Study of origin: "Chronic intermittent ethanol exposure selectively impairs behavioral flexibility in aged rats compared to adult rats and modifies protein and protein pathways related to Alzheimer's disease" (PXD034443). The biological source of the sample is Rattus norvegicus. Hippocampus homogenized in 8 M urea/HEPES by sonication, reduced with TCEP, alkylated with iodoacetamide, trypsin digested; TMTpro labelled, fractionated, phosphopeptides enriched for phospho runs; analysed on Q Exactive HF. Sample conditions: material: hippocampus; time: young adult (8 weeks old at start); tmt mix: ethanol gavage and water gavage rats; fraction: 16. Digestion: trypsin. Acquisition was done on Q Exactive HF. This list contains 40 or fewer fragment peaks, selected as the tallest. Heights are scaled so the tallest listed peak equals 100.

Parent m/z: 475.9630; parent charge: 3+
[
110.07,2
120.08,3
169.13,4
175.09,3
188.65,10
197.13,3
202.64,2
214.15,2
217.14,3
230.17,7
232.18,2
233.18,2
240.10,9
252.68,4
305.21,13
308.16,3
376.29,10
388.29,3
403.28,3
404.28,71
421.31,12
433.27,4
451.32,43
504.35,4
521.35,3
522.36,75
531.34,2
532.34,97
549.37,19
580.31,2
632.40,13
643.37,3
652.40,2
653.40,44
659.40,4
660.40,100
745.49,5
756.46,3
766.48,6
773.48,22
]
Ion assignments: {"451.32": "y1", "522.36": "y2", "653.40": "y3", "766.48": "y4", "404.28": "b1", "532.34": "b2", "660.40": "b3", "773.48": "b4", "643.37": "b3-NH3", "756.46": "b4-NH3", "376.29": "a1", "504.35": "a2", "632.40": "a3", "745.49": "a4", "305.21": "cleaved tag"}
Top hit: (tmtpro)-VQQLMAK(tmtpro) [almost certain, 99%]
Precursor error: +0.1 ppm; Cleavages seen: 6 of 6; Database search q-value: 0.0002; Order not fixed by the main ion series: none